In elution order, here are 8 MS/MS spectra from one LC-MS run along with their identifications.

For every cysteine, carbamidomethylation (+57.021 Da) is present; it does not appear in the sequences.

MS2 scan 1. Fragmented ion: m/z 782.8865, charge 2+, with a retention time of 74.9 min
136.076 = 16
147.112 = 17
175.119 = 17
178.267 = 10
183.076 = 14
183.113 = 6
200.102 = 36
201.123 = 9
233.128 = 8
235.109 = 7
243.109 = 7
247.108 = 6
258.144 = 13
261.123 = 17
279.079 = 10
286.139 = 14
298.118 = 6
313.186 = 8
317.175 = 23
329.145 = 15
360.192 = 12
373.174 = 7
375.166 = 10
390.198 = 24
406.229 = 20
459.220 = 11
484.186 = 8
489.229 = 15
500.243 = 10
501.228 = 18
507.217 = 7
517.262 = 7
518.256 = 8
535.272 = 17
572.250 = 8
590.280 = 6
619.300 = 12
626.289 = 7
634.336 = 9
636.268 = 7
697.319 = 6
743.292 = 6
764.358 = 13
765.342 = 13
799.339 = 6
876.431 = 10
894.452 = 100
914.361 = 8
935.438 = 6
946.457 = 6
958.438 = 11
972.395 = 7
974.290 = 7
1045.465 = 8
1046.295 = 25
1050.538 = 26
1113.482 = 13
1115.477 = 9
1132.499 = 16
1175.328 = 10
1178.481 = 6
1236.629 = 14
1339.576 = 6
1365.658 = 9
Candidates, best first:
#1 AQEWGVPYVETSAK (0.99)
Measured neutral mass: 1563.758 Da
Peaks accounted for:
136.076 = 16 = Imm-Y
147.112 = 17 = y1
175.119 = 17 = none
178.267 = 10 = none
183.076 = 14 = b2-NH3
183.113 = 6 = none
200.102 = 36 = b2
201.123 = 9 = y2-NH3
233.128 = 8 = internal-PY-CO
235.109 = 7 = none
243.109 = 7 = none
247.108 = 6 = none
258.144 = 13 = none
261.123 = 17 = internal-PY
279.079 = 10 = none
286.139 = 14 = none
298.118 = 6 = none
313.186 = 8 = none
317.175 = 23 = none
329.145 = 15 = b3
360.192 = 12 = internal-VPY
373.174 = 7 = none
375.166 = 10 = none
390.198 = 24 = y7-H2O(2+)
406.229 = 20 = y4
459.220 = 11 = none
484.186 = 8 = none
489.229 = 15 = none
500.243 = 10 = none
501.228 = 18 = none
507.217 = 7 = none
517.262 = 7 = y5-H2O
518.256 = 8 = none
535.272 = 17 = y5
572.250 = 8 = b5
590.280 = 6 = internal-PYVET
619.300 = 12 = none
626.289 = 7 = none
634.336 = 9 = y6
636.268 = 7 = none
697.319 = 6 = none
743.292 = 6 = none
764.358 = 13 = none
765.342 = 13 = none
799.339 = 6 = none
876.431 = 10 = y8-H2O
894.452 = 100 = y8
914.361 = 8 = none
935.438 = 6 = none
946.457 = 6 = none
958.438 = 11 = none
972.395 = 7 = none
974.290 = 7 = none
1045.465 = 8 = none
1046.295 = 25 = none
1050.538 = 26 = y10
1113.482 = 13 = none
1115.477 = 9 = none
1132.499 = 16 = none
1175.328 = 10 = none
1178.481 = 6 = none
1236.629 = 14 = y11
1339.576 = 6 = none
1365.658 = 9 = y12

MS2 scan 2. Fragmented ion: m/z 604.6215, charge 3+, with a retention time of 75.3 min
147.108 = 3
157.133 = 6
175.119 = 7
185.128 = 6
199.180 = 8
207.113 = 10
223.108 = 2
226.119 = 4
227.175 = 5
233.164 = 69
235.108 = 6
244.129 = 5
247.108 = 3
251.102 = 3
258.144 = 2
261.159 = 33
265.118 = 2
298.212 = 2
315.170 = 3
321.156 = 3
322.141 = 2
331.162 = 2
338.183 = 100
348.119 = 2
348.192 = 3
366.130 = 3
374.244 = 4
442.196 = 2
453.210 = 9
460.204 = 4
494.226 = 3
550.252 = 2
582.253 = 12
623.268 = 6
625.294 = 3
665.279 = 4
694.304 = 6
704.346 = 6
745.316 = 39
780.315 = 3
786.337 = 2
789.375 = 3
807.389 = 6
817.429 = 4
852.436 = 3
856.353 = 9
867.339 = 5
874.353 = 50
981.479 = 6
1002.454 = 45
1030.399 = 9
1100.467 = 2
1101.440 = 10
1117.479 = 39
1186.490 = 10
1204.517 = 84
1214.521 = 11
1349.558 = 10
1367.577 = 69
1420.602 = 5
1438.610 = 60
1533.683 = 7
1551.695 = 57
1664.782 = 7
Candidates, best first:
#1 FLLAYSDKEYEDYR (0.99)
Measured neutral mass: 1810.843 Da
Peaks accounted for:
147.108 = 3 = none
157.133 = 6 = internal-LA-CO
175.119 = 7 = y1
185.128 = 6 = internal-LA
199.180 = 8 = internal-LL-CO
207.113 = 10 = internal-AY-CO
223.108 = 2 = internal-YS-CO
226.119 = 4 = none
227.175 = 5 = internal-LL
233.164 = 69 = a2
235.108 = 6 = internal-AY
244.129 = 5 = internal-DK
247.108 = 3 = none
251.102 = 3 = internal-YS
258.144 = 2 = internal-KE
261.159 = 33 = b2
265.118 = 2 = none
298.212 = 2 = internal-LLA
315.170 = 3 = none
321.156 = 3 = y2-NH3
322.141 = 2 = internal-AYS
331.162 = 2 = internal-SDK
338.183 = 100 = y2
348.119 = 2 = internal-YSD-H2O
348.192 = 3 = internal-LAY
366.130 = 3 = internal-YSD
374.244 = 4 = b3
442.196 = 2 = none
453.210 = 9 = y3
460.204 = 4 = internal-SDKE
494.226 = 3 = internal-YSDK
550.252 = 2 = internal-KEYE
582.253 = 12 = y4
623.268 = 6 = none
625.294 = 3 = none
665.279 = 4 = none
694.304 = 6 = none
704.346 = 6 = none
745.316 = 39 = y5
780.315 = 3 = none
786.337 = 2 = none
789.375 = 3 = none
807.389 = 6 = none
817.429 = 4 = none
852.436 = 3 = none
856.353 = 9 = y6-H2O
867.339 = 5 = none
874.353 = 50 = y6
981.479 = 6 = none
1002.454 = 45 = y7
1030.399 = 9 = none
1100.467 = 2 = none
1101.440 = 10 = none
1117.479 = 39 = y8
1186.490 = 10 = none
1204.517 = 84 = y9
1214.521 = 11 = none
1349.558 = 10 = y10-H2O
1367.577 = 69 = y10
1420.602 = 5 = y11-H2O
1438.610 = 60 = y11
1533.683 = 7 = y12-H2O
1551.695 = 57 = y12
1664.782 = 7 = y13

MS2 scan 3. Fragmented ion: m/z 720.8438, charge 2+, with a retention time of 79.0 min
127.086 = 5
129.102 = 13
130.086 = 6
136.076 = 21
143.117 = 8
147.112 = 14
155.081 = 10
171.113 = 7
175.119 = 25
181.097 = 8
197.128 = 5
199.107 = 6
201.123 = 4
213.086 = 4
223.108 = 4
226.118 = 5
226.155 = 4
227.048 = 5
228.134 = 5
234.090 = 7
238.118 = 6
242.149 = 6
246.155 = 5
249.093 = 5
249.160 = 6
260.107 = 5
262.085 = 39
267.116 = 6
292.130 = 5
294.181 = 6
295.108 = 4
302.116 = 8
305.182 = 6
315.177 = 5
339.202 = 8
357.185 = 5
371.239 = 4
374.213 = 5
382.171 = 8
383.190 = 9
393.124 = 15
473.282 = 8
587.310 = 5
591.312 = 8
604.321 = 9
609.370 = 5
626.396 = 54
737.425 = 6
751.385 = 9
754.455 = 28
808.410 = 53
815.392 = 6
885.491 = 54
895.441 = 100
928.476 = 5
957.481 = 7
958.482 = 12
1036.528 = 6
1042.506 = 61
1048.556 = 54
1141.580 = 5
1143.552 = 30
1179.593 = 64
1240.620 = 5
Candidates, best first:
#1 TCMYMQPLQLR (0.99)
Measured neutral mass: 1439.673 Da
Peaks accounted for:
127.086 = 5 = none
129.102 = 13 = none
130.086 = 6 = none
136.076 = 21 = Imm-Y
143.117 = 8 = none
147.112 = 14 = none
155.081 = 10 = none
171.113 = 7 = none
175.119 = 25 = y1
181.097 = 8 = none
197.128 = 5 = none
199.107 = 6 = none
201.123 = 4 = none
213.086 = 4 = none
223.108 = 4 = none
226.118 = 5 = internal-QP
226.155 = 4 = none
227.048 = 5 = none
228.134 = 5 = none
234.090 = 7 = a2
238.118 = 6 = none
242.149 = 6 = internal-LQ
246.155 = 5 = none
249.093 = 5 = none
249.160 = 6 = none
260.107 = 5 = internal-MQ
262.085 = 39 = b2
267.116 = 6 = internal-MY-CO
292.130 = 5 = none
294.181 = 6 = none
295.108 = 4 = internal-MY
302.116 = 8 = none
305.182 = 6 = none
315.177 = 5 = none
339.202 = 8 = internal-QPL
357.185 = 5 = none
371.239 = 4 = none
374.213 = 5 = none
382.171 = 8 = none
383.190 = 9 = none
393.124 = 15 = b3
473.282 = 8 = none
587.310 = 5 = none
591.312 = 8 = none
604.321 = 9 = none
609.370 = 5 = y5-NH3
626.396 = 54 = y5
737.425 = 6 = y6-NH3
751.385 = 9 = none
754.455 = 28 = y6
808.410 = 53 = none
815.392 = 6 = none
885.491 = 54 = y7
895.441 = 100 = none
928.476 = 5 = none
957.481 = 7 = none
958.482 = 12 = none
1036.528 = 6 = none
1042.506 = 61 = none
1048.556 = 54 = y8
1141.580 = 5 = none
1143.552 = 30 = none
1179.593 = 64 = y9
1240.620 = 5 = none
Probable co-eluting peptide: SGGPTFSGFMVQAR, charge 2, m/z 721.35; its peaks: y2 246.155, y3 374.213, y4 473.282, y5 604.321, y6 751.385, y7 808.410, y8 895.441, y9 1042.506, y10 1143.552

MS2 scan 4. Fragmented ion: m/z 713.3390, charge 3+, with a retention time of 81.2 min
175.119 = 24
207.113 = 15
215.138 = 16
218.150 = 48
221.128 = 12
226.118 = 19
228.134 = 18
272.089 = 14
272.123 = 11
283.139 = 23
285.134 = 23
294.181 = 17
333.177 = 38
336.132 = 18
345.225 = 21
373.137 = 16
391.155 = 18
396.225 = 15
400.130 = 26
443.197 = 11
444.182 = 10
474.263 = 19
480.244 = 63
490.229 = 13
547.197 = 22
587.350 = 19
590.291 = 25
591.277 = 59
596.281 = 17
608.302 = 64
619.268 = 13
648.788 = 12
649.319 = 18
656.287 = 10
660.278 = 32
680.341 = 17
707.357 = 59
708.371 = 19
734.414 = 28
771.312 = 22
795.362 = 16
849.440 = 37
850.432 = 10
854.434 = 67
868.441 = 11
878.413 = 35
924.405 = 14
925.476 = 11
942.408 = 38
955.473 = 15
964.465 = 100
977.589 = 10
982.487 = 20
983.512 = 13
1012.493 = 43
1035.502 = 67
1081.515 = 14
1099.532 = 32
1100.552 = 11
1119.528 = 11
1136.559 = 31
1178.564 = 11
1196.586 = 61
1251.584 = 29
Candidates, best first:
#1 GPQLFHM[Oxidation]DPSGTFVQFDAK (0.99)
Measured neutral mass: 2136.995 Da
Peaks accounted for:
175.119 = 24 = none
207.113 = 15 = none
215.138 = 16 = none
218.150 = 48 = y2
221.128 = 12 = none
226.118 = 19 = none
228.134 = 18 = none
272.089 = 14 = none
272.123 = 11 = none
283.139 = 23 = b3
285.134 = 23 = none
294.181 = 17 = none
333.177 = 38 = y3
336.132 = 18 = none
345.225 = 21 = none
373.137 = 16 = none
391.155 = 18 = none
396.225 = 15 = b4
400.130 = 26 = none
443.197 = 11 = none
444.182 = 10 = none
474.263 = 19 = none
480.244 = 63 = y4
490.229 = 13 = internal-VQFD
547.197 = 22 = internal-FHM[Oxidation]D
587.350 = 19 = none
590.291 = 25 = y5-H2O
591.277 = 59 = y5-NH3
596.281 = 17 = none
608.302 = 64 = y5
619.268 = 13 = none
648.788 = 12 = none
649.319 = 18 = none
656.287 = 10 = none
660.278 = 32 = none
680.341 = 17 = b6
707.357 = 59 = y6
708.371 = 19 = none
734.414 = 28 = none
771.312 = 22 = none
795.362 = 16 = none
849.440 = 37 = none
850.432 = 10 = none
854.434 = 67 = y7
868.441 = 11 = none
878.413 = 35 = b8-CH4SO
924.405 = 14 = b8-H2O
925.476 = 11 = none
942.408 = 38 = b8
955.473 = 15 = y8
964.465 = 100 = none
977.589 = 10 = none
982.487 = 20 = none
983.512 = 13 = none
1012.493 = 43 = y9
1035.502 = 67 = none
1081.515 = 14 = y10-H2O
1099.532 = 32 = y10
1100.552 = 11 = none
1119.528 = 11 = none
1136.559 = 31 = none
1178.564 = 11 = y11-H2O
1196.586 = 61 = y11
1251.584 = 29 = none

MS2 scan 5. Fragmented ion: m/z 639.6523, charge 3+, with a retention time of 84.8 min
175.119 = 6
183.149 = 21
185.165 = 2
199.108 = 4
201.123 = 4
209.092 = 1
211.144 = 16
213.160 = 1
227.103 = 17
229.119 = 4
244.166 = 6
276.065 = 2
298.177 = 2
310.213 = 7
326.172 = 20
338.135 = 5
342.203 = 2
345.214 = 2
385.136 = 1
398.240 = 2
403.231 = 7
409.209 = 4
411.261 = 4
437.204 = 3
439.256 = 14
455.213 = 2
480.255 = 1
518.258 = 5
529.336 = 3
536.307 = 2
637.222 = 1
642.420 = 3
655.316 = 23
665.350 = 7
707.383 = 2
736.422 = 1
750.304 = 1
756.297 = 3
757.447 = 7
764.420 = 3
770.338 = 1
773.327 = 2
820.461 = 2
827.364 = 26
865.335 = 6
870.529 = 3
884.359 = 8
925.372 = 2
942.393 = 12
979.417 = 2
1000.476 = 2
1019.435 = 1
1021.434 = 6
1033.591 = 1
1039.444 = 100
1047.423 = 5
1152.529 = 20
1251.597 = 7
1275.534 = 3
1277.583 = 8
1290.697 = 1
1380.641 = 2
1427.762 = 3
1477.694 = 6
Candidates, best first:
#1 DCLTHEQYLDLLATPK (0.90)
Measured neutral mass: 1915.935 Da
Peaks accounted for:
175.119 = 6 = none
183.149 = 21 = none
185.165 = 2 = none
199.108 = 4 = none
201.123 = 4 = none
209.092 = 1 = none
211.144 = 16 = none
213.160 = 1 = none
227.103 = 17 = none
229.119 = 4 = none
244.166 = 6 = y2
276.065 = 2 = b2
298.177 = 2 = none
310.213 = 7 = none
326.172 = 20 = none
338.135 = 5 = none
342.203 = 2 = none
345.214 = 2 = y3
385.136 = 1 = none
398.240 = 2 = y4-H2O
403.231 = 7 = none
409.209 = 4 = none
411.261 = 4 = none
437.204 = 3 = none
439.256 = 14 = none
455.213 = 2 = none
480.255 = 1 = none
518.258 = 5 = none
529.336 = 3 = y5
536.307 = 2 = none
637.222 = 1 = none
642.420 = 3 = y6
655.316 = 23 = none
665.350 = 7 = none
707.383 = 2 = none
736.422 = 1 = none
750.304 = 1 = none
756.297 = 3 = b6
757.447 = 7 = y7
764.420 = 3 = none
770.338 = 1 = none
773.327 = 2 = none
820.461 = 2 = none
827.364 = 26 = none
865.335 = 6 = none
870.529 = 3 = y8
884.359 = 8 = b7
925.372 = 2 = none
942.393 = 12 = none
979.417 = 2 = none
1000.476 = 2 = none
1019.435 = 1 = none
1021.434 = 6 = none
1033.591 = 1 = y9
1039.444 = 100 = none
1047.423 = 5 = b8
1152.529 = 20 = none
1251.597 = 7 = none
1275.534 = 3 = b10
1277.583 = 8 = none
1290.697 = 1 = y11
1380.641 = 2 = none
1427.762 = 3 = y12
1477.694 = 6 = none

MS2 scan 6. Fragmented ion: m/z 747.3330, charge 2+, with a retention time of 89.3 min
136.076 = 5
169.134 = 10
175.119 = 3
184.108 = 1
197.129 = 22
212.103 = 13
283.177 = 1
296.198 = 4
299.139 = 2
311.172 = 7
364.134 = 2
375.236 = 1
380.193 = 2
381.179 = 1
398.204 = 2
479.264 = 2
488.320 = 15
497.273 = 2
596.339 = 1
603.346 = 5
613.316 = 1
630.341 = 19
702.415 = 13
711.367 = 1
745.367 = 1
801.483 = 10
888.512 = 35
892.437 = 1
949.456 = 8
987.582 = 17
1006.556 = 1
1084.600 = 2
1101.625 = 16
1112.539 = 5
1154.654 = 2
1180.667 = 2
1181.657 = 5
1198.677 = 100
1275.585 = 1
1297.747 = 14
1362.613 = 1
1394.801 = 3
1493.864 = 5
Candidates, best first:
#1 MSYYGFDPNLMR (0.90)
Measured neutral mass: 1492.651 Da
Peaks accounted for:
136.076 = 5 = Imm-Y
169.134 = 10 = none
175.119 = 3 = y1
184.108 = 1 = none
197.129 = 22 = none
212.103 = 13 = none
283.177 = 1 = none
296.198 = 4 = none
299.139 = 2 = none
311.172 = 7 = none
364.134 = 2 = b3-H2O
375.236 = 1 = none
380.193 = 2 = none
381.179 = 1 = none
398.204 = 2 = none
479.264 = 2 = none
488.320 = 15 = none
497.273 = 2 = none
596.339 = 1 = none
603.346 = 5 = none
613.316 = 1 = y5-NH3
630.341 = 19 = y5
702.415 = 13 = none
711.367 = 1 = none
745.367 = 1 = y6
801.483 = 10 = none
888.512 = 35 = none
892.437 = 1 = y7
949.456 = 8 = y8
987.582 = 17 = none
1006.556 = 1 = none
1084.600 = 2 = none
1101.625 = 16 = none
1112.539 = 5 = none
1154.654 = 2 = none
1180.667 = 2 = none
1181.657 = 5 = none
1198.677 = 100 = none
1275.585 = 1 = y10
1297.747 = 14 = none
1362.613 = 1 = y11
1394.801 = 3 = none
1493.864 = 5 = none
Probable co-eluting peptide: VPVPNVSVVDLTVR, charge 2, m/z 747.44; its peaks: b2 197.129, b3 296.198, y3 375.236, y4 488.320, y5 603.346, y6 702.415, y7 801.483, y8 888.512, y9 987.582, b10 1006.556, y10 1101.625, y11 1198.677, y12 1297.747, y13 1394.801

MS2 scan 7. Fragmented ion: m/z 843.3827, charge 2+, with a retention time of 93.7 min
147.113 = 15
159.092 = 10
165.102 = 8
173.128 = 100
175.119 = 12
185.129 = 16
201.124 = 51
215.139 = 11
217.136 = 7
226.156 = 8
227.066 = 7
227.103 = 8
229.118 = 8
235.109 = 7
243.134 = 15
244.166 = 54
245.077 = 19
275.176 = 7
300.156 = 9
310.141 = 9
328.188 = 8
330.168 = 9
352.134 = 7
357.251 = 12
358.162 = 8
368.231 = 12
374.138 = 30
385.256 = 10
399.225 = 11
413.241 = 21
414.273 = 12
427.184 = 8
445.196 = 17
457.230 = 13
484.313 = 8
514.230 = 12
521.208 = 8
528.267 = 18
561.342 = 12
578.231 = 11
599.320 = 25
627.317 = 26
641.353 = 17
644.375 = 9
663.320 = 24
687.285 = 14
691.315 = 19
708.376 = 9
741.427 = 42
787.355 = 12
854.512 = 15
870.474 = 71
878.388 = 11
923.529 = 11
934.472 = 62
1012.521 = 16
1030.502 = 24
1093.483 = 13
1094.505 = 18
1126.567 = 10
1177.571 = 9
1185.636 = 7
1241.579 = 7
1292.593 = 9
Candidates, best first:
#1 SLEDFCPEM[Oxidation]FGLPK (0.99)
Measured neutral mass: 1684.751 Da
Peaks accounted for:
147.113 = 15 = y1
159.092 = 10 = none
165.102 = 8 = none
173.128 = 100 = a2
175.119 = 12 = none
185.129 = 16 = none
201.124 = 51 = b2
215.139 = 11 = none
217.136 = 7 = none
226.156 = 8 = y2-H2O
227.066 = 7 = none
227.103 = 8 = none
229.118 = 8 = none
235.109 = 7 = none
243.134 = 15 = none
244.166 = 54 = y2
245.077 = 19 = none
275.176 = 7 = none
300.156 = 9 = none
310.141 = 9 = none
328.188 = 8 = none
330.168 = 9 = b3
352.134 = 7 = internal-M[Oxidation]FG
357.251 = 12 = y3
358.162 = 8 = internal-LED
368.231 = 12 = none
374.138 = 30 = internal-PEM[Oxidation]
385.256 = 10 = none
399.225 = 11 = none
413.241 = 21 = none
414.273 = 12 = y4
427.184 = 8 = b4-H2O
445.196 = 17 = b4
457.230 = 13 = none
484.313 = 8 = none
514.230 = 12 = none
521.208 = 8 = internal-PEM[Oxidation]F
528.267 = 18 = none
561.342 = 12 = y5
578.231 = 11 = internal-PEM[Oxidation]FG
599.320 = 25 = none
627.317 = 26 = none
641.353 = 17 = none
644.375 = 9 = y6-CH4SO
663.320 = 24 = none
687.285 = 14 = none
691.315 = 19 = internal-PEM[Oxidation]FGL
708.376 = 9 = y6
741.427 = 42 = none
787.355 = 12 = none
854.512 = 15 = none
870.474 = 71 = y8-CH4SO
878.388 = 11 = none
923.529 = 11 = none
934.472 = 62 = y8
1012.521 = 16 = none
1030.502 = 24 = y9-CH4SO
1093.483 = 13 = none
1094.505 = 18 = y9
1126.567 = 10 = none
1177.571 = 9 = y10-CH4SO
1185.636 = 7 = none
1241.579 = 7 = y10
1292.593 = 9 = none

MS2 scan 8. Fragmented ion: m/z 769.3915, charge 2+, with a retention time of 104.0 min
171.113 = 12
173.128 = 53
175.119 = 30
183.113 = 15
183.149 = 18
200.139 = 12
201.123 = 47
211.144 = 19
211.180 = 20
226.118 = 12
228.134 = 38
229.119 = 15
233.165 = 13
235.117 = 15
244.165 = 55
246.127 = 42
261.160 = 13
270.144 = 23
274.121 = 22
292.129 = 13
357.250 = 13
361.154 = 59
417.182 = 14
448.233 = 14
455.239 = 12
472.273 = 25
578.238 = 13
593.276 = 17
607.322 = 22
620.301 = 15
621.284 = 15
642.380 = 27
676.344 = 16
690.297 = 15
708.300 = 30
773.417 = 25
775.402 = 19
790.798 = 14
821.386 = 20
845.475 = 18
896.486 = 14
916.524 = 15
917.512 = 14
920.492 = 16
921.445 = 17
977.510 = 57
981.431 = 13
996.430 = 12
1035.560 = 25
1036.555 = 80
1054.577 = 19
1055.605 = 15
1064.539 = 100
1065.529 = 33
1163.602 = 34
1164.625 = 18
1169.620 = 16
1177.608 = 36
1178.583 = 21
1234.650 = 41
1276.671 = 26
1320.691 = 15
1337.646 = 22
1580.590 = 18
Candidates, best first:
#1 SICLSGFMGIDLPK (0.99)
Measured neutral mass: 1536.768 Da
Peaks accounted for:
171.113 = 12 = none
173.128 = 53 = a2
175.119 = 30 = none
183.113 = 15 = b2-H2O
183.149 = 18 = none
200.139 = 12 = none
201.123 = 47 = b2
211.144 = 19 = none
211.180 = 20 = none
226.118 = 12 = none
228.134 = 38 = none
229.119 = 15 = none
233.165 = 13 = none
235.117 = 15 = none
244.165 = 55 = y2
246.127 = 42 = none
261.160 = 13 = none
270.144 = 23 = none
274.121 = 22 = none
292.129 = 13 = internal-SGF
357.250 = 13 = y3
361.154 = 59 = b3
417.182 = 14 = internal-MGID
448.233 = 14 = none
455.239 = 12 = none
472.273 = 25 = y4
578.238 = 13 = none
593.276 = 17 = none
607.322 = 22 = none
620.301 = 15 = none
621.284 = 15 = none
642.380 = 27 = y6
676.344 = 16 = none
690.297 = 15 = none
708.300 = 30 = none
773.417 = 25 = y7
775.402 = 19 = none
790.798 = 14 = none
821.386 = 20 = none
845.475 = 18 = none
896.486 = 14 = none
916.524 = 15 = none
917.512 = 14 = none
920.492 = 16 = y8
921.445 = 17 = none
977.510 = 57 = y9
981.431 = 13 = none
996.430 = 12 = none
1035.560 = 25 = none
1036.555 = 80 = none
1054.577 = 19 = none
1055.605 = 15 = none
1064.539 = 100 = y10
1065.529 = 33 = none
1163.602 = 34 = none
1164.625 = 18 = none
1169.620 = 16 = none
1177.608 = 36 = y11
1178.583 = 21 = none
1234.650 = 41 = none
1276.671 = 26 = none
1320.691 = 15 = none
1337.646 = 22 = y12
1580.590 = 18 = none

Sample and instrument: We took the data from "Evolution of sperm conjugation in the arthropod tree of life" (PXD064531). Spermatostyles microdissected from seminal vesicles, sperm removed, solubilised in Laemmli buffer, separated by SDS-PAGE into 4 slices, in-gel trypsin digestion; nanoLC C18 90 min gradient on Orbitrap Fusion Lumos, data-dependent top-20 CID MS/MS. The proteins underwent trypsin digestion. Measured on Orbitrap Fusion Lumos.